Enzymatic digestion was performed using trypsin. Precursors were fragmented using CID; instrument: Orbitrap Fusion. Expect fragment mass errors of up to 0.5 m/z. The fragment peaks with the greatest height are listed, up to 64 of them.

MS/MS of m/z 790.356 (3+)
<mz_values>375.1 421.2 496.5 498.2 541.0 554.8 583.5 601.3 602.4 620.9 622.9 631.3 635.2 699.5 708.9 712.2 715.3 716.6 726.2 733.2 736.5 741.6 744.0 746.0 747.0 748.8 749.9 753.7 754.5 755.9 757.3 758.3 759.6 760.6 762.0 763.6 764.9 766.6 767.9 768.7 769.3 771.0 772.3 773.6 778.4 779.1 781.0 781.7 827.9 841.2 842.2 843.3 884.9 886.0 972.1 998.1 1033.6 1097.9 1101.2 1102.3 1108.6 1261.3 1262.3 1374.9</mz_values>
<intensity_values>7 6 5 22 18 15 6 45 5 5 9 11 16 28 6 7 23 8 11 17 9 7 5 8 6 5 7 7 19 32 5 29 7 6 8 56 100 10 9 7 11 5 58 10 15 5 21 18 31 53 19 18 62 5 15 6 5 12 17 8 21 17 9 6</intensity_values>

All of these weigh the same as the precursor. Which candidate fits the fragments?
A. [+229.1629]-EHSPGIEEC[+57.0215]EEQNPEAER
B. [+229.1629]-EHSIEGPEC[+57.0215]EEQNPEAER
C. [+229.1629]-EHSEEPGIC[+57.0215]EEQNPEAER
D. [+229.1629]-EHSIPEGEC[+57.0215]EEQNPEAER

Answer: C, [+229.1629]-EHSEEPGIC[+57.0215]EEQNPEAER. Compare the matched b and y ions: 21 for A, 21 for B, 27 for C and 20 for D.

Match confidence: 0.99
Fragment matches:
* 375.1 = y3
* 601.3 = y5
* 715.3 = y6
* 972.1 = y8
* 1101.2 = y9
* 1261.3 = y10
* 631.3 = y10^2
* 764.9 = y13^2
* 712.2 = b4
* 841.2 = b5
* 421.2 = b5^2
* 498.2 = b7^2
* 1108.6 = b8
* 554.8 = b8^2
* 635.2 = b9^2
* 699.5 = b10^2
* 763.6 = b11^2
* 827.9 = b12^2
* 884.9 = b13^2
* 998.1 = b15^2
* 1033.6 = b16^2
* 1097.9 = b17^2
* 755.9 = y13-H2O^2
* 602.4 = y5 isotope
* 842.2 = b5 isotope
* 1102.3 = y9 isotope
* 1262.3 = y10 isotope